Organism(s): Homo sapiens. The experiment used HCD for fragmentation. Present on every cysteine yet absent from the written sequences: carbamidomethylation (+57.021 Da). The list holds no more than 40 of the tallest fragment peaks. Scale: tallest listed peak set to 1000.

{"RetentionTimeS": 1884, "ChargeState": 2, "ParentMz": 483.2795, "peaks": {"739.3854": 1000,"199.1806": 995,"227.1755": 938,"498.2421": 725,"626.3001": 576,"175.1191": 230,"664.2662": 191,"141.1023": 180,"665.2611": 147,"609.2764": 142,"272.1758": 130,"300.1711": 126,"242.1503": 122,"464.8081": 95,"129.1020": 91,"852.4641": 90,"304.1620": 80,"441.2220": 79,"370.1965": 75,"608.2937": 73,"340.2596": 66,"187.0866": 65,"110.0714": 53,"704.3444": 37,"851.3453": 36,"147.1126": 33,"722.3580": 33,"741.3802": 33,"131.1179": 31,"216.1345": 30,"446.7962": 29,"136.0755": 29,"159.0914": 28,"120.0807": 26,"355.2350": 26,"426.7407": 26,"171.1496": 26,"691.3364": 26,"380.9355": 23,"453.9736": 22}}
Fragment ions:
y1: 175.1191
y2: 304.1620
y3: 441.2220
y4: 498.2421
y5: 626.3001
y6: 739.3854
y6(2+): 370.1965
y7: 852.4641
y7(2+): 426.7407
b2: 227.1755
b3: 340.2596
y5-H2O: 608.2937
y5-NH3: 609.2764
y6-NH3: 722.3580
a2: 199.1806
int(LQ): 242.1503
int(LLQ): 355.2350
imm. H: 110.0714
Peptide call: ILLQGHER - 99%
PTMs: none | Elemental formula: C42H72N14O12 | Calculated monoisotopic mass: 964.5454 Da | Precursor error: -1.0 ppm | Backbone bonds with an ion: 7 of 7 | Neutral mass: 964.544 Da